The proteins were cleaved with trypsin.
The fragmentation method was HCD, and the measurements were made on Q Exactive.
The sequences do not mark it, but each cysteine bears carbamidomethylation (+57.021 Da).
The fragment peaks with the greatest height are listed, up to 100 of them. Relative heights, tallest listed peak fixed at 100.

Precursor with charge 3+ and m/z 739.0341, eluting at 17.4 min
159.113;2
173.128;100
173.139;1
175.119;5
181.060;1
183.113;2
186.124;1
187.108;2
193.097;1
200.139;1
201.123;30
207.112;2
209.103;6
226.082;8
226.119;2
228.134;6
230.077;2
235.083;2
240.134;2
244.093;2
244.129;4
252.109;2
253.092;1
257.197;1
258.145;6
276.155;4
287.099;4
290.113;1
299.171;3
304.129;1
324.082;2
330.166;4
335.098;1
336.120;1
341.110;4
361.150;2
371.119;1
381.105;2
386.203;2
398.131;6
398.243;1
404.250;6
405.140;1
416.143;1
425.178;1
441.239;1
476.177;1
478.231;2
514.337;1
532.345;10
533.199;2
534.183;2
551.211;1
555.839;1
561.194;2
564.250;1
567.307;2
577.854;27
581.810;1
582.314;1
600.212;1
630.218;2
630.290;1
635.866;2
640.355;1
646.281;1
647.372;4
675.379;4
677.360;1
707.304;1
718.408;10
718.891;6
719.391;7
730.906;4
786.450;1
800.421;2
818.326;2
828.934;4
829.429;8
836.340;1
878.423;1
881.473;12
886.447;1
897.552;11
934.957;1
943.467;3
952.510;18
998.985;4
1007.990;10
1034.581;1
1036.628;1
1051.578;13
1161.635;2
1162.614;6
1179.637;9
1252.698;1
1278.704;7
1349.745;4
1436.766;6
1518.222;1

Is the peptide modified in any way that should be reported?
No, none.

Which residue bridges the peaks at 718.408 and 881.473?
gap=163.065; residue=tyrosine (Y); residue mass=163.063

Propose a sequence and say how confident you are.
- TVENDGYSAVQVAYADKKEK (confidence 0.99)

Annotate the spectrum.
276.155 [y2+ +EK] | 404.250 [y3+ +K] | 532.345 [y4+ +K] | 647.372 [y5+ +D] | 718.408 [y6+ +A] | 881.473 [y7+ +Y] | 441.239 [y7++] | 952.510 [y8+ +A] | 1051.578 [y9+ +V] | 1179.637 [y10+ +Q] | 1278.704 [y11+ +V] | 1349.745 [y12+ +A] | 675.379 [y12++] | 1436.766 [y13+ +S] | 718.891 [y13++] | 800.421 [y14++ +Y] | 828.934 [y15++ +G] | 886.447 [y16++ +D] | 943.467 [y17++ +N] | 1007.990 [y18++ +E] | 201.123 [b2+ +TV] | 330.166 [b3+ +E] | 258.145 [y2-H2O+] | 514.337 [y4-H2O+] | 1161.635 [y10-H2O+] | 1162.614 [y10-NH3+] | 581.810 [y10-NH3++] | 934.957 [y17-NH3++] | 998.985 [y18-H2O++] | 183.113 [b2-H2O+] | 173.128 [a2+] | 200.139 [internal VQ-CO] | 226.082 [internal EN-H2O] | 228.134 [internal VQ] | 230.077 [internal ND] | 244.093 [internal EN] | 244.129 [internal DK] | 257.197 [internal KK] | 287.099 [internal NDG] | 299.171 [internal AVQ] | 336.120 [internal DGY] | 386.203 [internal SAVQ] | 416.143 [internal ENDG] | 478.231 [internal YADK] | 582.314 [y10-NH3++ isotope] | 719.391 [y13++ isotope] | 829.429 [y15++ isotope]

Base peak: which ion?
The ion a2+ accounts for m/z 173.128: the first 2 residues (TV), charge 1+, minus CO.

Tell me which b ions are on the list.
b2 and b3.

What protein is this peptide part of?
Large ribosomal subunit protein uL3 (rplC, C7GD05), residues 40 to 59.